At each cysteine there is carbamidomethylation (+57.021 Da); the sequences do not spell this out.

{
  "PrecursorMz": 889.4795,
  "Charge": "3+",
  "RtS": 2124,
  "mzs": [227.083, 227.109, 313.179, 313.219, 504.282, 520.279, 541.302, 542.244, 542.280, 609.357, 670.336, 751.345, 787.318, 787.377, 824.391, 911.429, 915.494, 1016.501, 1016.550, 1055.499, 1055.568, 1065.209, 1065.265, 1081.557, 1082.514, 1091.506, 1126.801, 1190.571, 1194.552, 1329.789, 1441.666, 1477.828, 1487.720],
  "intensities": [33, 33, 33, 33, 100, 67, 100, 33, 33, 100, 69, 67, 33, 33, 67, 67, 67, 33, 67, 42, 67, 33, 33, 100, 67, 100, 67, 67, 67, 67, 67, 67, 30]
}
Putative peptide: VYEKPIYLPLLFVNSGYEAPTPR
Chance of being right: 60%
Fragment assignments: b4 (520.279), y5 (541.302), y18-H2O 2+ (1016.550), y10 (1091.506), y11 (1190.571), b11 (1329.789)

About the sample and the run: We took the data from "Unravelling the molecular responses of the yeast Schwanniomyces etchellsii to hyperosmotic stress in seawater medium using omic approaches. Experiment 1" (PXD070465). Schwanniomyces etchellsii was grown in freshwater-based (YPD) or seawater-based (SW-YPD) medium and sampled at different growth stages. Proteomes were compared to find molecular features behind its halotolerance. Sample details: organism: Schwanniomyces etchellsii; strain: CECT 11406; material: yeast cells. The digestion used trypsin. MS used: TripleTOF 6600+.